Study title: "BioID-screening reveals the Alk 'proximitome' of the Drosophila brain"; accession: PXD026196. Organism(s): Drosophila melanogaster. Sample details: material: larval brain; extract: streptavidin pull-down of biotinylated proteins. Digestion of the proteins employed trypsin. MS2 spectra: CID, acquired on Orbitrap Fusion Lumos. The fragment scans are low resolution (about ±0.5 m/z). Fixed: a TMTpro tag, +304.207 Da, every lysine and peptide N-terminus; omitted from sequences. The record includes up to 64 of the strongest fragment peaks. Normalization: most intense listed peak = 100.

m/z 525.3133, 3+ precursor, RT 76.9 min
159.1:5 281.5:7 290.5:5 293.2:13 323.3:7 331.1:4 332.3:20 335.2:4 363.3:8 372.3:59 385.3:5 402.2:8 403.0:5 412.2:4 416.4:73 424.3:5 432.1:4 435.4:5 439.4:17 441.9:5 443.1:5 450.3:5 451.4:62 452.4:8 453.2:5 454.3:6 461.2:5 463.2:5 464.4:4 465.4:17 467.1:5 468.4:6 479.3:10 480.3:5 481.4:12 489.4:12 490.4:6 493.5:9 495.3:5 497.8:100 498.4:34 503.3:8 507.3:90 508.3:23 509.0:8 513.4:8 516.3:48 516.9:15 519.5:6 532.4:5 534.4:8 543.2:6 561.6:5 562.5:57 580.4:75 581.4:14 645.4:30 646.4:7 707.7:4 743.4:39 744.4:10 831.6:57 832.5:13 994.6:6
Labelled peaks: {"y1 +K": 451.4, "y2 +E": 580.4, "y3 +Y": 743.4, "y3^2": 372.3, "y4^2 +W": 465.4, "b2 +VQ": 532.4, "b3 +L": 645.4, "b4 +W": 831.6, "b4^2": 416.4, "b5 +Y": 994.6, "b5^2": 497.8, "b6^2 +E": 562.5, "Imm-W": 159.1, "y1 iso1": 452.4, "y2 iso1": 581.4, "b3 iso1": 646.4, "y3 iso1": 744.4, "b4 iso1": 832.5}
Leading candidate: VQLWYEK, 95%
Theoretical neutral mass: 1572.9161 Da; Explained intensity: 56%; Protein: Putative rRNA methyltransferase (dSpb1, Q9VXK5); Position in protein: 528-534; Order taken from the database: V1-Q2